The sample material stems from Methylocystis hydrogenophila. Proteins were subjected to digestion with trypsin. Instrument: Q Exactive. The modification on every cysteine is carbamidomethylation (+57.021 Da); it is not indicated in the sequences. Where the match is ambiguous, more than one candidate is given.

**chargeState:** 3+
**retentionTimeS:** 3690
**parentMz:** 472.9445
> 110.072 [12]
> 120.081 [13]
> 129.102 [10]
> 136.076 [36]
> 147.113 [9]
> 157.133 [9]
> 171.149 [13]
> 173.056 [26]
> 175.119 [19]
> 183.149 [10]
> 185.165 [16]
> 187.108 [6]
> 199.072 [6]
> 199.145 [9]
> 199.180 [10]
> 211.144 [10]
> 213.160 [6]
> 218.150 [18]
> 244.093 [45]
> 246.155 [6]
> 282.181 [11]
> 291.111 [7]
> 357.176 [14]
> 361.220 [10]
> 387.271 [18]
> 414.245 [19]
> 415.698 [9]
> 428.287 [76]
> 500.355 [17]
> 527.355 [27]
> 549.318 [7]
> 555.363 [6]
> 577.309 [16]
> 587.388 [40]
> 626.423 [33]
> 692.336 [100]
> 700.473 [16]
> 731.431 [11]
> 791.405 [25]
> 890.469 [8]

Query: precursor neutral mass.
Take the m/z, subtract 1.00728, multiply what remains by 3, and you get 1415.812 Da.

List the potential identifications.
RVTGYDVVVPLAK (99%)

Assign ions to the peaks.
b2-NH3(2+) (120.081) | y1-H2O (129.102) | immonium Y (136.076) | y1 (147.113) | internal-VV-CO (171.149) | internal-PL-CO (183.149) | internal-VV (199.145) | internal-PL (211.144) | y2 (218.150) | internal-PLA (282.181) | b4 (414.245) | y4 (428.287) | y5 (527.355) | a5 (549.318) | b5 (577.309) | y6 (626.423) | b6 (692.336) | b7 (791.405) | b8 (890.469)

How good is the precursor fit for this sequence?
Against the calculated m/z of 472.9452, the error is -1.4 ppm.

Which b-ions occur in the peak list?
b4, b5, b6, b7 and b8.

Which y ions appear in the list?
y1, y2, y4, y5 and y6.

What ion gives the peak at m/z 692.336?
At m/z 692.336: b6, corresponding to the first 6 residues (RVTGYD), charge 1+.